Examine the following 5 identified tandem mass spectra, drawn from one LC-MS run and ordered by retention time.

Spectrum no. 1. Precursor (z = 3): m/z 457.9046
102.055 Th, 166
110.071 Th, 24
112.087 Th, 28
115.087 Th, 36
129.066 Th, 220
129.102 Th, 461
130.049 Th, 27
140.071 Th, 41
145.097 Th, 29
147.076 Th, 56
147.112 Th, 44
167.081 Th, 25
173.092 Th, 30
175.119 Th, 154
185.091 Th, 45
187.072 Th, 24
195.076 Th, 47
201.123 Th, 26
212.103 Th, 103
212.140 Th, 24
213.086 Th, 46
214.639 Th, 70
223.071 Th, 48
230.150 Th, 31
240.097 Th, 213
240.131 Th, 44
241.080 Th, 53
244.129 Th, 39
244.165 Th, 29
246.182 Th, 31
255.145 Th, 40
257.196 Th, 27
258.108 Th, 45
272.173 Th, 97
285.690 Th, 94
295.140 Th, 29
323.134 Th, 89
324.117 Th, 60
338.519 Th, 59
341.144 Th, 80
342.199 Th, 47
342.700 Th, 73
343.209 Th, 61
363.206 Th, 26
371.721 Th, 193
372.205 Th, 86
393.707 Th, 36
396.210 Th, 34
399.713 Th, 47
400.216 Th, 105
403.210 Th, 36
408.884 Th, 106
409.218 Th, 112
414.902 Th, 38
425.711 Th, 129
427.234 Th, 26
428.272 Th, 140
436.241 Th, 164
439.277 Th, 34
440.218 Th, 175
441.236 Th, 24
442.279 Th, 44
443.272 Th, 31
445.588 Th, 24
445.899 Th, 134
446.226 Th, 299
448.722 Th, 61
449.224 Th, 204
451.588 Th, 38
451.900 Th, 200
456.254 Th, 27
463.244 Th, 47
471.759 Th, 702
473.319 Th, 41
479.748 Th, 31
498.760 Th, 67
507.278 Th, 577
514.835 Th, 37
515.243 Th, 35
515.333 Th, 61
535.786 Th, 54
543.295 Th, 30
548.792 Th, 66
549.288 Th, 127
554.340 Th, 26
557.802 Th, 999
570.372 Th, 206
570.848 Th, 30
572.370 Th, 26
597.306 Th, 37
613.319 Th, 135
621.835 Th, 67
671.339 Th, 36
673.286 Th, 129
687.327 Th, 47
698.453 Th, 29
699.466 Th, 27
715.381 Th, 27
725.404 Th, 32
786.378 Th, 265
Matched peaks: 175.119 is y1; 272.173 is y2; 428.272 is y3; 214.639 is y3^2; 543.295 is y4; 371.721 is y6^2; 436.241 is y7^2; 471.759 is y8^2; 507.278 is y9^2; 338.519 is y9^3; 557.802 is y10^2; 372.205 is y10^3; 621.835 is y11^2; 258.108 is b2; 255.145 is y2-NH3; 597.306 is y5-NH3; 725.404 is y6-NH3; 363.206 is y6-NH3^2; 427.234 is y7-H2O^2; 463.244 is y8-NH3^2; 498.760 is y9-NH3^2; 548.792 is y10-H2O^2; 549.288 is y10-NH3^2; 613.319 is y11-NH3^2; 240.097 is b2-H2O; 241.080 is b2-NH3; 341.144 is b3-H2O; 102.055 is a1; 451.900 is precursor-H2O^3; 145.097 is int(TA-CO); 173.092 is int(TA); 187.072 is int(AD); 244.129 is int(TAA); 400.216 is int(AAEK); 112.087 is R-NH3 immonium
Proposed peptide: EQTAAEKADRPR (confident, 99%)
Modified residues: none
Theoretical neutral mass: 1370.6902 Da
Precursor error: +1.3 ppm
Precursor neutral mass: 1370.692 Da

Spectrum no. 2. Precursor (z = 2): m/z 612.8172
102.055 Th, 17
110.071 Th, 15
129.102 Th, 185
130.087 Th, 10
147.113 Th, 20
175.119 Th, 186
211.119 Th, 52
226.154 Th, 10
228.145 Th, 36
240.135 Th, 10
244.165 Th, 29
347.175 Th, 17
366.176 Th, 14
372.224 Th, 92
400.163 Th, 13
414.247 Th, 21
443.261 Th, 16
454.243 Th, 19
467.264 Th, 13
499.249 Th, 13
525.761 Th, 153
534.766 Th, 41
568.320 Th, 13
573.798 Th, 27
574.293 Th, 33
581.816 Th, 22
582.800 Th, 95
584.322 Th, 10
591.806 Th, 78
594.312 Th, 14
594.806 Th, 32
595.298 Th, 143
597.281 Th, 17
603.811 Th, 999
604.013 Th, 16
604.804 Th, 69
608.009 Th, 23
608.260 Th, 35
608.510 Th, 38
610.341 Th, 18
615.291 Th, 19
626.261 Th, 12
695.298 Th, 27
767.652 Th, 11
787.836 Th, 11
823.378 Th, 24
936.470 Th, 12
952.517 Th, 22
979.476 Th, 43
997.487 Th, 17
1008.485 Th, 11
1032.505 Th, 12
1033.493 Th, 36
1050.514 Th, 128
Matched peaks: 175.119 is y1; 615.291 is y5; 997.487 is y8; 499.249 is y8^2; 228.145 is b2; 454.243 is b4; 610.341 is b5; 1050.514 is b9; 525.761 is b9^2; 597.281 is y5-H2O; 979.476 is y8-H2O; 211.119 is b2-NH3; 1032.505 is b9-H2O; 1033.493 is b9-NH3; 603.811 is precursor-H2O^2; 102.055 is E immonium
Proposed peptide: ARPERPPMDR (probable, 90%)
Modified residues: none
Theoretical neutral mass: 1223.6193 Da
Precursor error: +0.4 ppm
Precursor neutral mass: 1223.620 Da

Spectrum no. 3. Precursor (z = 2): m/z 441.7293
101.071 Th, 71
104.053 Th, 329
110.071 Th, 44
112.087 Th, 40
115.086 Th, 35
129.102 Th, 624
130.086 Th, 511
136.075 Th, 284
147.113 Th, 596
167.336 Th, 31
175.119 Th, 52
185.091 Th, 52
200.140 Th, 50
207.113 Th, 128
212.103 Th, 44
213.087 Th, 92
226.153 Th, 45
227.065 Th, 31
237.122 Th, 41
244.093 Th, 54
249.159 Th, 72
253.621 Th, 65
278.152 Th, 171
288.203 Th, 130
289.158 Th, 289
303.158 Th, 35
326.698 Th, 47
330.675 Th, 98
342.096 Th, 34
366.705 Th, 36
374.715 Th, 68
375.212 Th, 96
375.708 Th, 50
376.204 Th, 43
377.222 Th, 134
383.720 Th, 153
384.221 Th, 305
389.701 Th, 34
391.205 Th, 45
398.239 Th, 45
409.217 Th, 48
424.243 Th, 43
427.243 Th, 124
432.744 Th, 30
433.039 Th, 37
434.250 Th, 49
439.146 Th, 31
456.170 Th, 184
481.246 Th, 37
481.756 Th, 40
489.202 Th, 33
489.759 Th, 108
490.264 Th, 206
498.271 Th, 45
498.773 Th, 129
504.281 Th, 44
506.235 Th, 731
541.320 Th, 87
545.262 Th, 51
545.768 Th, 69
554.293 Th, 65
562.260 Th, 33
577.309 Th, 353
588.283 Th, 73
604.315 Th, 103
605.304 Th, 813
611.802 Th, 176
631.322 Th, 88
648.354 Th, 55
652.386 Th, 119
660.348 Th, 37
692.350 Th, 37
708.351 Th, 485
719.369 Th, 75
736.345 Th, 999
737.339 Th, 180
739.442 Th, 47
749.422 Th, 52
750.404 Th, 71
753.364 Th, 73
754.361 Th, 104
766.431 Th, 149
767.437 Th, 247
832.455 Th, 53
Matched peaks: 147.113 is y1; 278.152 is y2; 377.222 is y3; 648.354 is y5; 391.205 is b3; 506.235 is b4; 253.621 is b4^2; 605.304 is b5; 303.158 is b5^2; 736.345 is b6; 129.102 is y1-H2O; 130.086 is y1-NH3; 631.322 is y5-NH3; 389.701 is y6-NH3^2; 588.283 is b5-NH3; 207.113 is a2; 577.309 is a5; 708.351 is a6; 104.053 is M immonium; 112.087 is R-NH3 immonium
Proposed peptide: SFRDVMK (confident, 98%)
Modified residues: none
Theoretical neutral mass: 881.4429 Da
Precursor error: +1.3 ppm
Precursor neutral mass: 881.444 Da

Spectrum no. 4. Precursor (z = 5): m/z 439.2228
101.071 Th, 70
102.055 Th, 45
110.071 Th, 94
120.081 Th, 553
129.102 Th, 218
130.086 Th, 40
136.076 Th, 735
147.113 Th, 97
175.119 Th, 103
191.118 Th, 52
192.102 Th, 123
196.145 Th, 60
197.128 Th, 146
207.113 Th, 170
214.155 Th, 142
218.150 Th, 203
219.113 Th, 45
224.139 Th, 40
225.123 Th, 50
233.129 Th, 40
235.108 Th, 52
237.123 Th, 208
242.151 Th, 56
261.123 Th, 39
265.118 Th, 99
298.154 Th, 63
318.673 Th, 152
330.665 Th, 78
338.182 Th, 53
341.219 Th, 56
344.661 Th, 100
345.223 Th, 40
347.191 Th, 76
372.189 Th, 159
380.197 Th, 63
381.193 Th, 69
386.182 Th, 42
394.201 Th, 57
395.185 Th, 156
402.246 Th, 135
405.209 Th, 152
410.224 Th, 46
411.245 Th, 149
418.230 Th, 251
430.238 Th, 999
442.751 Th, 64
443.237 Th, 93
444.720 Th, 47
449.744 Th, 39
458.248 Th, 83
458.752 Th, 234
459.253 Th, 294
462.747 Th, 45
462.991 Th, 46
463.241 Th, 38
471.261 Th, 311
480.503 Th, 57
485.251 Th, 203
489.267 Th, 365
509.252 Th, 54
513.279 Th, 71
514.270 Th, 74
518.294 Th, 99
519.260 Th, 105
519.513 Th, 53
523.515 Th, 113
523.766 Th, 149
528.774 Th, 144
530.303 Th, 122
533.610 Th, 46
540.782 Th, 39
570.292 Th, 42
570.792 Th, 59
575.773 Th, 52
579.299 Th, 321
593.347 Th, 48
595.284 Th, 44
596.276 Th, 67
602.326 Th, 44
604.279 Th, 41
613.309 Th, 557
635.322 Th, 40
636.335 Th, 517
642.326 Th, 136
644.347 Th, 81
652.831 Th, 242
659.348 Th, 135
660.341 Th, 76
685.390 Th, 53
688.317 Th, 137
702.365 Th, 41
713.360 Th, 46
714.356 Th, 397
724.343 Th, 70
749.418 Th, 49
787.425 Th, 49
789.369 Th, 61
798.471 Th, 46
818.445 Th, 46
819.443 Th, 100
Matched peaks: 175.119 is y1; 345.223 is y3; 402.246 is y4; 530.303 is y5; 659.348 is y6; 442.751 is y8^2; 471.261 is y9^2; 528.774 is y10^2; 579.299 is y11^2; 652.831 is y12^2; 702.365 is y13^2; 514.270 is y14^3; 595.284 is b6; 789.369 is b8; 395.185 is b8^2; 444.720 is b9^2; 513.279 is y5-NH3; 642.326 is y6-NH3; 462.747 is y9-NH3^2; 570.292 is y11-H2O^2; 570.792 is y11-NH3^2; 386.182 is b8-H2O^2; 509.252 is b10-H2O^2; 485.251 is int(HVFT); 101.071 is Q immonium; 102.055 is E immonium; 110.071 is H immonium; 120.081 is F immonium
Proposed peptide: TGDAHLGHVFTDGPKEQGGLR (confident, 99%)
Modified residues: none
Theoretical neutral mass: 2191.0770 Da
Precursor error: +0.3 ppm
Precursor neutral mass: 2191.078 Da
Probable second peptide in the scan: QLFAAEAK/2 at m/z 439.24, with 147.113 is y1; 218.150 is y2; 242.151 is b2; 347.191 is y3; 418.230 is y4; 489.267 is y5; 636.335 is y6; 749.418 is y7

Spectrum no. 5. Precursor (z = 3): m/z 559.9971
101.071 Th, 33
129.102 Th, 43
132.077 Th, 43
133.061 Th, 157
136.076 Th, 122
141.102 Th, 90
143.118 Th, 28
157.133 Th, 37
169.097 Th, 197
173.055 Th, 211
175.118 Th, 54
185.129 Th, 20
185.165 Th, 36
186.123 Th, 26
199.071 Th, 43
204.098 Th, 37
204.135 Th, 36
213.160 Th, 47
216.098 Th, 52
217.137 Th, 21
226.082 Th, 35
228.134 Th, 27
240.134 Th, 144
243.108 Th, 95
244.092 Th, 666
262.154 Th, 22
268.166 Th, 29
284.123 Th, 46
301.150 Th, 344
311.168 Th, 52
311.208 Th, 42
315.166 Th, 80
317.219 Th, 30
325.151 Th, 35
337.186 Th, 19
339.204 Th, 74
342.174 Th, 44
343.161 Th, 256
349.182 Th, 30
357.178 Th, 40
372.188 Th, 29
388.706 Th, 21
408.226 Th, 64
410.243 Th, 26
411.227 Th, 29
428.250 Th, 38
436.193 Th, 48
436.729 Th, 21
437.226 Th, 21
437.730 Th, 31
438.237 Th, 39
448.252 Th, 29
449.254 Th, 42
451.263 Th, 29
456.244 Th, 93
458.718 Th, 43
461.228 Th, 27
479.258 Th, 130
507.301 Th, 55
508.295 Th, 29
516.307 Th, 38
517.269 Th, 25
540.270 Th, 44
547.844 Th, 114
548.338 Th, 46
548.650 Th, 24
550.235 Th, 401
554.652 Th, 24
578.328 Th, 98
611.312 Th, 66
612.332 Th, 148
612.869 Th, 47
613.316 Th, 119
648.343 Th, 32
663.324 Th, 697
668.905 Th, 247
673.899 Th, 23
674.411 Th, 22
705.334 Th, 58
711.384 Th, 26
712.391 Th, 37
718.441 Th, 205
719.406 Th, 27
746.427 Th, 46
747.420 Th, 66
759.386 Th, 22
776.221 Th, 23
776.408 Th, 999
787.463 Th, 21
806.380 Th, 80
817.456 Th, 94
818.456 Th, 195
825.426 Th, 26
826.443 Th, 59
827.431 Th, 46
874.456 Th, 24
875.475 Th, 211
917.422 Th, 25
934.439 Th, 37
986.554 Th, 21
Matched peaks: 175.118 is y1; 547.844 is y10^2; 668.905 is y12^2; 718.441 is y13^2; 243.108 is b2; 342.174 is b3; 508.295 is y4-NH3; 226.082 is b2-NH3; 325.151 is b3-NH3; 438.237 is b4-NH3; 101.071 is Q immonium
Proposed peptide: NQVIEGKLLTGPRPR (probable, 90%)
Modified residues: none
Theoretical neutral mass: 1676.9686 Da
Precursor error: +0.5 ppm
Precursor neutral mass: 1676.969 Da
Probable second peptide in the scan: APAVPAAPAAPAN/2 at m/z 559.30, with 133.061 is y1; 169.097 is b2; 204.098 is y2; 240.134 is b3; 301.150 is y3; 339.204 is b4; 372.188 is y4; 578.328 is b7; 611.312 is y7; 817.456 is b10

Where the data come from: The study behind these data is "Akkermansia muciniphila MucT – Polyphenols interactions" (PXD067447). The sample under study is from Akkermansia muciniphila ATCC BAA-835. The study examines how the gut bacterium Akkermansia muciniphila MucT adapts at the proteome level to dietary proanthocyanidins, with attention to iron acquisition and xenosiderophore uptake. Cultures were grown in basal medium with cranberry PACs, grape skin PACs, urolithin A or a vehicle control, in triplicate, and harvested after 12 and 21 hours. Digested with trypsin. Spectra from Orbitrap Exploris 480, fragmentation method HCD.